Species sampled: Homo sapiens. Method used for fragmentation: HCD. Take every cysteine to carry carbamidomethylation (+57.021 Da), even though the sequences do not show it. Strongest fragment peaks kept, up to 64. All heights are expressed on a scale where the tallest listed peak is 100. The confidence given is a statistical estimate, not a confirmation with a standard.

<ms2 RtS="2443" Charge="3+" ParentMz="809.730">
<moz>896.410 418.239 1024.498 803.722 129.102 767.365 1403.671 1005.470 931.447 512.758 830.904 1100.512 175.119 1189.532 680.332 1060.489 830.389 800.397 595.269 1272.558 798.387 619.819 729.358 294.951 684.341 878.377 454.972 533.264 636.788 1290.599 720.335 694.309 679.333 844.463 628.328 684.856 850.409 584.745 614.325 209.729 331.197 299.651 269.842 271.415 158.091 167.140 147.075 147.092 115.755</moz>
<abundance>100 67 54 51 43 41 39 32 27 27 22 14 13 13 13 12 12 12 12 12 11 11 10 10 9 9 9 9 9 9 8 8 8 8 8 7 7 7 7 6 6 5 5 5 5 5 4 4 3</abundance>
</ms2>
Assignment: VKGLSEDTTEETLKESFDGSVR
How sure: 90%
PTMs: none; Monoisotopic mass: 2426.1813 Da; Bonds covered: 11 of 21; Organism: Homo sapiens; Neutral mass: 2426.168 Da
Explained peaks: y8 = 896.410; y4 = 418.239; y9 = 1024.498; precursor-H2O^3+ = 803.722; y7 = 767.365; b13 = 1403.671; b18^2+ = 1005.470; y9^2+ = 512.758; b15^2+ = 830.904; y20^2+ = 1100.512; y1 = 175.119; y6 = 680.332; y11^2+ = 619.819; y12^2+ = 684.341; y5 = 533.264; b12-H2O^2+ = 636.788; b12 = 1290.599; y1-NH3 = 158.091